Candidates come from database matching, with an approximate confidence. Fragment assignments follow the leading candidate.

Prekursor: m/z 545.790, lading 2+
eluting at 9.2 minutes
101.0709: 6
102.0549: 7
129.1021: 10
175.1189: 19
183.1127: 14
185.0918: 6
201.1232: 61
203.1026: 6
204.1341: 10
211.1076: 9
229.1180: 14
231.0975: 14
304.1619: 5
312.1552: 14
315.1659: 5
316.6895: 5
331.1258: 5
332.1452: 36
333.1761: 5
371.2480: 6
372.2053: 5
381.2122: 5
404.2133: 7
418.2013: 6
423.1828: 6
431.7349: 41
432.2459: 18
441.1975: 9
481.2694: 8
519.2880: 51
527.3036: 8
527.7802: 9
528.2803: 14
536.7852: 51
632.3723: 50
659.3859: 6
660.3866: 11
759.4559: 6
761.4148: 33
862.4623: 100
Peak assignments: 175.1189 y1 +R | 304.1619 y2 +E | 519.2880 y4 +SK | 632.3723 y5 +L | 316.6895 y5 2+ | 761.4148 y6 +E | 381.2122 y6 2+ | 862.4623 y7 +T | 431.7349 y7 2+ | 481.2694 y8 2+ +V | 229.1180 b2 +EV | 372.2053 y6-H2O 2+ | 211.1076 b2-H2O | 312.1552 b3-H2O | 441.1975 b4-H2O | 102.0549 a1 | 201.1232 a2 | 536.7852 prec-H2O 2+ | 203.1026 internal TE-CO | 231.0975 internal TE
Leading candidate: EVTELSKER (firm, 99%)
Modifications: none; Molecular formula: C45H79N13O18; Theoretical neutral mass: 1089.5666 Da; Matched intensity: 72%; Bonds covered: 7 of 8; Precursor neutral mass: 1089.565 Da

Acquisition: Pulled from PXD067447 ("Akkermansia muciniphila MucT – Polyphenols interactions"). Sample origin: Akkermansia muciniphila ATCC BAA-835. The sample: strain: MucT (ATCC BAA-835); material: cells; medium: basal medium; treatment: vehicle control; time: 12 h. Digest: trypsin. Acquisition: HCD on Orbitrap Exploris 480.